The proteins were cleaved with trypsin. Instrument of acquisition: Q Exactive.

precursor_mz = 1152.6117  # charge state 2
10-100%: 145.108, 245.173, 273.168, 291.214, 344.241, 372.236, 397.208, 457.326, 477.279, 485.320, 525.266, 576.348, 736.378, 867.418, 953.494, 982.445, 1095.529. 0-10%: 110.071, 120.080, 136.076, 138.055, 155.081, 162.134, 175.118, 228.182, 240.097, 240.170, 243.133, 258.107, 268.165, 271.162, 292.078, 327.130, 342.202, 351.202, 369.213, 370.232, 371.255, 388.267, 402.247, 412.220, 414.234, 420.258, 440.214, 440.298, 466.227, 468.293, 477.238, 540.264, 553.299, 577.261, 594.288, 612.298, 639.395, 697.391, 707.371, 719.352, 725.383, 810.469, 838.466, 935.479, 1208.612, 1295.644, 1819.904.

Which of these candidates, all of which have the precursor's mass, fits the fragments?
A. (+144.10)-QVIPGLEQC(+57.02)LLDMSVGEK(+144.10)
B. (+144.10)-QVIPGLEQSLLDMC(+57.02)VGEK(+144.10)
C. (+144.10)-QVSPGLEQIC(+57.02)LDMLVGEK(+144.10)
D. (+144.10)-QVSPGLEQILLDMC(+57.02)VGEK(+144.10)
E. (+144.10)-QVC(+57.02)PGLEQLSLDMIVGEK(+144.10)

The answer is (+144.10)-QVIPGLEQSLLDMC(+57.02)VGEK(+144.10), option B.

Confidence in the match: confident, 99%
Peak annotations: whole tag 145.11, internal PG 155.08, internal EQ-H2O 240.10, internal LE 243.13, a(1)+ 245.17, internal EQ 258.11, internal IPG 268.17, b(1)+ 273.17, y(1)+ 291.21, internal MC(+57.02) 292.08, internal LLD 342.20, a(2)+ 344.24, b(2)+ 372.24, internal PGLE 397.21, y(2)-H2O+ 402.25, y(2)+ 420.26, a(3)+ 457.33, b(3)-NH3+ 468.29, y(3)+ 477.28, b(3)+ 485.32, internal PGLEQ 525.27, y(4)+ 576.35, internal PGLEQS 612.30, b(5)+ 639.40, y(5)-NH3+ 719.35, y(5)+ 736.38, y(6)+ 867.42, y(7)+ 982.45, y(8)+ 1095.53, y(9)+ 1208.61, y(10)+ 1295.64, y(15)+ 1819.90